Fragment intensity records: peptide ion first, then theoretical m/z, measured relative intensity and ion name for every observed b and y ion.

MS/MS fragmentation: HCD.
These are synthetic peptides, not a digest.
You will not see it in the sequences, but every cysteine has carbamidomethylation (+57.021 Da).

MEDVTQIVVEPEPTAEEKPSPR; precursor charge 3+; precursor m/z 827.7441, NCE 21
261.090/11 [b2]
376.117/21 [b3]
475.186/19 [b4]
556.291/12 [y10^2]
576.233/7 [b5]
669.338/50 [y12^2]
704.292/16 [b6]
713.394/17 [y6]
733.860/39 [y13^2]
783.394/71 [y14^2]
817.376/32 [b7]
832.928/100 [y15^2]
889.470/45 [y16^2]
916.444/13 [b8]
953.499/25 [y17^2]
1004.023/55 [y18^2]
1105.530/13 [b20^2]
1111.071/15 [y20^2]
1111.574/20 [y10]

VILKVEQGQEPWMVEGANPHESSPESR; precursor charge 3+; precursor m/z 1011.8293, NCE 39
175.119/20 [y1]
213.160/91 [b2]
262.151/62 [y2]
326.244/18 [b3]
391.194/4 [y3]
396.180/3 [y7^2]
454.339/13 [b4]
464.710/31 [y8^2]
488.246/47 [y4]
498.298/3 [b9^2]
513.236/18 [y9^2]
553.407/35 [b5]
570.257/4 [y10^2]
575.278/26 [y5]
634.287/3 [y12^2]
662.310/76 [y6]
682.450/12 [b6]
791.353/70 [y7]
810.508/9 [b7]
867.530/3 [b8]
912.472/7 [b16^2]
928.412/22 [y8]
955.429/3 [y17^2]
995.588/4 [b9]
1025.465/100 [y9]
1124.631/12 [b10]
1139.508/27 [y10]
1210.545/11 [y11]
1267.566/42 [y12]
1396.609/41 [y13]
1495.677/27 [y14]
1626.718/12 [y15]
1909.850/8 [y17]

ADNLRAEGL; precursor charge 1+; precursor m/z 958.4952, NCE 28
301.114/5 [b3]
414.198/6 [b4]
545.304/3 [y5]
570.299/15 [b5]
658.388/4 [y6]
770.379/34 [b7]
772.431/100 [y7]
827.401/5 [b8]

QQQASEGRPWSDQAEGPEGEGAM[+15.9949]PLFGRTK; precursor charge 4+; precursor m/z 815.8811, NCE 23
147.113/2 [y1]
248.160/2 [y2]
257.124/64 [b2]
385.183/15 [b3]
404.262/1 [y3]
409.748/31 [y7^2]
443.212/5 [b8^2]
456.220/9 [b4]
461.283/15 [y4]
483.266/12 [y8^2]
502.585/18 [y14^3]
518.784/4 [y9^2]
521.593/14 [y15^3]
543.252/2 [b5]
547.295/18 [y10^2]
564.607/2 [y16^3]
588.286/4 [y17^3]
608.352/14 [y5]
611.816/3 [y11^2]
628.294/2 [b11^2]
630.972/2 [y18^3]
640.327/21 [y12^2]
669.314/4 [y19^3]
672.295/3 [b6]
685.808/9 [b12^2]
698.325/3 [y20^3]
704.848/2 [y13^2]
753.375/43 [y14^2]
781.885/89 [y15^2]
785.356/5 [b14^2]
792.702/29 [y22^3]
818.488/52 [y7]
844.736/6 [y23^3]
846.406/56 [y16^2]
849.877/11 [b15^2]
863.743/55 [y24^3]
878.388/4 [b16^2]
881.925/33 [y17^2]
885.417/6 [b8]
906.757/39 [y25^3]
935.768/100 [y26^3]
945.954/11 [y18^2]
959.447/60 [y27^3]
965.524/6 [y8]
991.435/3 [b18^2]
1002.133/47 [y28^3]
1003.468/31 [y19^2]
1046.984/7 [y20^2]
1084.467/3 [b20^2]
1093.582/3 [y10]
1140.024/5 [y21^2]
1188.550/7 [y22^2]
1279.646/2 [y12]

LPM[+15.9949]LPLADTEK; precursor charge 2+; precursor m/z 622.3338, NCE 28
147.113/38 [y1]
211.144/33 [b2]
358.180/60 [b3]
377.203/15 [y3]
471.264/36 [b4]
517.265/14 [y9^2]
563.267/11 [y5]
565.792/54 [y10^2]
773.404/100 [y7]
886.488/49 [y8]
1033.523/49 [y9]